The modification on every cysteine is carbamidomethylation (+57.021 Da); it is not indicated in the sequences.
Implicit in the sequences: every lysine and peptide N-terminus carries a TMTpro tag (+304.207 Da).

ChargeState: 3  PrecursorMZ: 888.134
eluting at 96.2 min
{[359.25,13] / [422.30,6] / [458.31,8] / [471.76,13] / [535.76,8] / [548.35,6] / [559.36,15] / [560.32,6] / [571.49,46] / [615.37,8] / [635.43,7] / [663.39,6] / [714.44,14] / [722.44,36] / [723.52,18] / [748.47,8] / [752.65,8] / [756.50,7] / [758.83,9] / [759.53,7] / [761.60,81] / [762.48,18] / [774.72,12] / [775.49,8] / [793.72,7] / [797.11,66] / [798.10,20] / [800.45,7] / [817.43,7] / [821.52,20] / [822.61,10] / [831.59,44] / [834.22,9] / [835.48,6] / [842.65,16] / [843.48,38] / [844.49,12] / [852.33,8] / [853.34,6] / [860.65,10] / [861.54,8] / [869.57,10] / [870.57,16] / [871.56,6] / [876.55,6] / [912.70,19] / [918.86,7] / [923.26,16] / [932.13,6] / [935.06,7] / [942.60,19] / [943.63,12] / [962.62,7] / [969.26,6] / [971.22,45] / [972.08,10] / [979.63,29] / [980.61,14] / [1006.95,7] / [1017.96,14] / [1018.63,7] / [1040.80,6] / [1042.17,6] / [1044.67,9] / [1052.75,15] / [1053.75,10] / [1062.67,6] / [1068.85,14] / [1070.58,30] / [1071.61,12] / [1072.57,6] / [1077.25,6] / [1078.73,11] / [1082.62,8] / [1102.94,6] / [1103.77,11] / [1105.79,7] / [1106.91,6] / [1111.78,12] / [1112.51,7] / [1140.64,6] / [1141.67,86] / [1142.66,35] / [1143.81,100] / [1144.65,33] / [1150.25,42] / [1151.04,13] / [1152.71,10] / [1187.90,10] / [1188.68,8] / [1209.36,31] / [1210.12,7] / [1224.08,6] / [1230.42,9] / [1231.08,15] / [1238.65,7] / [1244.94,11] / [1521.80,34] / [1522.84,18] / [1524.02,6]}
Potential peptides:
1. YFVEVQAPADCVSAVYTVLAR, 99%
Modified residues: only the fixed ones
Explained intensity: 59%
Backbone bonds with an ion: 15 of 20
Protein: 116 kDa U5 small nuclear ribonucleoprotein component (EFTUD2, Q15029)
Taxon: Homo sapiens
Neutral mass: 2661.380 Da
Fragment assignments: 359.25: y(3), 458.31: y(4), 559.36: y(5), 560.32: y(5) M+1, 571.49: b(7)²⁺, 615.37: b(2), 714.44: b(3), 722.44: y(6), 723.52: y(6) M+1, 761.60: y(14)²⁺, 797.11: y(15)²⁺, 821.52: y(7), 822.61: y(7) M+1, 842.65: b(12)²⁺, 843.48: b(4), 844.49: b(4) M+1, 912.70: b(14)-H2O²⁺, 942.60: b(5), 943.63: b(5) M+1, 971.22: b(15)²⁺, 979.63: y(9), 980.61: y(9) M+1, 1052.75: b(16)²⁺, 1070.58: b(6), 1071.61: b(6) M+1, 1078.73: y(10), 1141.67: b(7), 1142.66: b(7) M+1, 1143.81: b(18)-H2O²⁺, 1152.71: b(18)²⁺, 1209.36: b(19)²⁺, 1244.94: b(20)²⁺, 1521.80: y(14), 1522.84: y(14) M+1

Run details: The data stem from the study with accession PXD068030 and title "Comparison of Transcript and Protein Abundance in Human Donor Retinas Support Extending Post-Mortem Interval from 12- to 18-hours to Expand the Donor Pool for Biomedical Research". The sample material stems from Homo sapiens. Sample details: material: retina (macular punch inferior to fovea); mixed in multiplex: post-mortem interval 12 h and 18 h, 7 donors; fraction: high pH fraction 30% acetonitrile. Digested with trypsin. Fragment spectra were generated by CID and measured on Orbitrap Eclipse. MS2 resolution: low (0.5 m/z tolerance).